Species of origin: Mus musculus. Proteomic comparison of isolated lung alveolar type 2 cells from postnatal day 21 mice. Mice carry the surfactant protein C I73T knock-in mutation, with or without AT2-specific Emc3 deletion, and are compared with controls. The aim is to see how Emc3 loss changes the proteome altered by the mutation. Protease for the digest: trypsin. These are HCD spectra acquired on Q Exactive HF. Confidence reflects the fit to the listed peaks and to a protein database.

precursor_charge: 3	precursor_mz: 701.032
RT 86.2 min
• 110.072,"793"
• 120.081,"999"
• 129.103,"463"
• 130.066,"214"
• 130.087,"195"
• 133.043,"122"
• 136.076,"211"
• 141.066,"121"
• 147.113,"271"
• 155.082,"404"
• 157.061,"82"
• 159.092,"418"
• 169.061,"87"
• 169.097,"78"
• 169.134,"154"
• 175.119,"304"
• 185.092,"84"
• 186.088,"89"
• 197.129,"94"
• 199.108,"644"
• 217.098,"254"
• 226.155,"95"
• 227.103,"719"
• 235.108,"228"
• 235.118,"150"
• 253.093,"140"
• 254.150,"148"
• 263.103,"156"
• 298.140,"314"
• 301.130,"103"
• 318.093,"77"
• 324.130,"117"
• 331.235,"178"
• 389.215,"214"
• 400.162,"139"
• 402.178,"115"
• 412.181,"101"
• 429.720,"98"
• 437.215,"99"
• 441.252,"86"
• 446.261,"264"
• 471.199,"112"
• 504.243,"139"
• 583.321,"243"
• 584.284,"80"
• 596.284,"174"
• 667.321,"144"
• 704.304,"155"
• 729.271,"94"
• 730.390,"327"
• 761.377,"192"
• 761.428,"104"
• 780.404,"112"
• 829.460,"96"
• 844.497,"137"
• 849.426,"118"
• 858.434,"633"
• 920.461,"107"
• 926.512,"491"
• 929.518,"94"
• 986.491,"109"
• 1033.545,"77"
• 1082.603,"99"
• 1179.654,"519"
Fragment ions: y1+ (175.12) | y3+ (389.22) | y4+ (504.24) | y7+ (761.38) | y8+ (858.43) | y8++ (429.72) | y10+ (986.49) | b9+ (929.52) | Imm-Y (136.08) | Imm-W (159.09)
Likeliest peptide: KYLVGAEPAWGAPGTVDVDR (90%)
Theoretical neutral mass: 2100.0640 Da
Share of listed intensity explained: 17%
Bond coverage: 7 of 19
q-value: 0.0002
Protein: Mitochondrial-processing peptidase subunit alpha (Pmpca, Q9DC61)
Protein positions: 268-287
Organism: Mus musculus
Measured neutral mass: 2100.074 Da
Probable second peptide in the scan: FDPEANSDDAC[Carbamidomethyl]TYHPGVPVFHDALK, 4+, precursor 701.32. Ions: y1+ (147.11) | b2+ (263.10) | y3+ (331.24) | y4+ (446.26) | y5+ (583.32) | y6+ (730.39) | y7+ (829.46) | y8+ (926.51) | y10+ (1082.60) | y11+ (1179.65)